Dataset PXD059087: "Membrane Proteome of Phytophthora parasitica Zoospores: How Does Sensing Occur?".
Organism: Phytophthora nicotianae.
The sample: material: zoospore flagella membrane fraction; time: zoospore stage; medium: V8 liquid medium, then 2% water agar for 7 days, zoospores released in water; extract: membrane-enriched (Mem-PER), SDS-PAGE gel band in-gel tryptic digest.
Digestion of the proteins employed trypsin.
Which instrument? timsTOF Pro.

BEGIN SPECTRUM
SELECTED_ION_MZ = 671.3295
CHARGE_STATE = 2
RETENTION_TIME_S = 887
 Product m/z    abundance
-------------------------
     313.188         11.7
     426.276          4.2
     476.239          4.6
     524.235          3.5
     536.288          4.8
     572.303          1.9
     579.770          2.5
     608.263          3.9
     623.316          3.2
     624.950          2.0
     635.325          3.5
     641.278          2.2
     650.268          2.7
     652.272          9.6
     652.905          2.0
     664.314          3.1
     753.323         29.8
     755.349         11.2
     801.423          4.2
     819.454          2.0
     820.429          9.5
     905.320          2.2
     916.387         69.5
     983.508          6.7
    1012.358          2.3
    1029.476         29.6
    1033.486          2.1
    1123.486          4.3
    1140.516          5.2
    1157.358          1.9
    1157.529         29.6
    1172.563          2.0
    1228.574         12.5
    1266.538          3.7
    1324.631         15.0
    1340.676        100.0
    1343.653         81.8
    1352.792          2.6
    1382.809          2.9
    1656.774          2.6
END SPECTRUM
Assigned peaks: 313.188 b(3), 426.276 b(4), 572.303 b(5)-17, 652.272 y(5), 753.323 y(6), 801.423 b(7)-18, 916.387 y(7), 1029.476 y(8), 1140.516 y(9)-17, 1157.529 y(9), 1228.574 y(10)
Candidates, best first:
- IAQLYTEC(cam)STR, 0.99
Mods: carbamidomethylation on C8; Elemental formula: C56H92N16O20S; Error: +3.7 ppm; Intensity explained: 42%; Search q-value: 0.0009; Measured neutral mass: 1340.644 Da; Residues the ladder does not order: E7-R11